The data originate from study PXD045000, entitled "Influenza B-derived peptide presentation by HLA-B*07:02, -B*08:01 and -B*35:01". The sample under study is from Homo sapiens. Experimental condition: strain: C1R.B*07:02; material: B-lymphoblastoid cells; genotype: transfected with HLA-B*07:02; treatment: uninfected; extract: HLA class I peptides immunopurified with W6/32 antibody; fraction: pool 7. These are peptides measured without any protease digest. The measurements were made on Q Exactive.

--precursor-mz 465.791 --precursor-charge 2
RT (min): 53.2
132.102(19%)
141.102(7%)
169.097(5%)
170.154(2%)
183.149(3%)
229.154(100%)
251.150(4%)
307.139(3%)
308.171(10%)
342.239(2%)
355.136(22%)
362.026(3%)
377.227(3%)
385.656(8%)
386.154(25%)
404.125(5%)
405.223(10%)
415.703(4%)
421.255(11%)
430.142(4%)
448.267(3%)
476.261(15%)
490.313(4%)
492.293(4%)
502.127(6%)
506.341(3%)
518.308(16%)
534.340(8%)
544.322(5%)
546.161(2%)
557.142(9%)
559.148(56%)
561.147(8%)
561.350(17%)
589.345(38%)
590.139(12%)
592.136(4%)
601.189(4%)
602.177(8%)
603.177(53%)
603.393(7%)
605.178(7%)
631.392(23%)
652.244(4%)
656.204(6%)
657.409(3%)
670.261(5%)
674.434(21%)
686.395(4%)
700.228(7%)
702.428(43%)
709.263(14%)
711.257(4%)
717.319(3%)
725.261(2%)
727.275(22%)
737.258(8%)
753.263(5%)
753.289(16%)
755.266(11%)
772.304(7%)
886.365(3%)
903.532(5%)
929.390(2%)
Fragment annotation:
  132.10 y_1 +L
  229.15 y_2 +P
  342.24 y_3 +L
  251.15 b_2 +LH
  476.26 b_4 +PQ
  589.35 b_5 +L
  702.43 b_6 +L
  448.27 a_4
  561.35 a_5
  674.43 a_6
Shortlist:
- LHPQLLPL | 0.85
PTMs: none
Bonds covered: 5 of 7
Precursor neutral mass: 929.567 Da